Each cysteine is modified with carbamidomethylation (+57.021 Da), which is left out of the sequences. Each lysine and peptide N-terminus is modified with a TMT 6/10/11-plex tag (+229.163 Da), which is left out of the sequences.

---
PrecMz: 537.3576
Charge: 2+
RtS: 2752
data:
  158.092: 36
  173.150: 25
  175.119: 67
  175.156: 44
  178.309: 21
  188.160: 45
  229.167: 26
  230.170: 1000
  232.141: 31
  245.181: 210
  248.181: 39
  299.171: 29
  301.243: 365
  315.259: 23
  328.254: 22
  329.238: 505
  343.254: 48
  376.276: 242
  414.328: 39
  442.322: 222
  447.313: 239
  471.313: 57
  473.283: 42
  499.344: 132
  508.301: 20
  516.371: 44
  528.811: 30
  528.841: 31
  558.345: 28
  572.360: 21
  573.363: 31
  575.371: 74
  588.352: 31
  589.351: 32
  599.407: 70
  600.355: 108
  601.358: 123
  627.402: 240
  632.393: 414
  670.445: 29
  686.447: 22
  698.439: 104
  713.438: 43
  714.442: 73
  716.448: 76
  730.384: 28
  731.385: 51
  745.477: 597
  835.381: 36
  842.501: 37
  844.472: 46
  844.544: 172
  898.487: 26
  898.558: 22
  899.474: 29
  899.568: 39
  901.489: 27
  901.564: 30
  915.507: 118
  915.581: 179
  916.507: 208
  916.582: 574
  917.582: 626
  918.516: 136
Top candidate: LVGAGAK
Confidence: fairly high
Calculated monoisotopic mass: 1072.7010 Da | Bonds covered: 5 of 6 | Peptide ends: one end was not made by the enzyme | Order not shown by the fragments: A4-G5
Ions assigned: 376.276: y1 | 447.313: y2 | 575.371: y4 | 632.393: y5 | 343.254: b1 | 442.322: b2 | 499.344: b3 | 627.402: b5 | 698.439: b6 | 558.345: y4-NH3 | 315.259: a1 | 414.328: a2 | 599.407: a5 | 670.445: a6 | 528.841: parent-NH3++ | 230.170: intact tag

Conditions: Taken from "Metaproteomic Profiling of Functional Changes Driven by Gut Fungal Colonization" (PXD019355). Material from Mus musculus was analysed. Experimental condition: material: jejunal tissue. The digestion used trypsin. Fragment spectra were generated by HCD and measured on Orbitrap Fusion Lumos.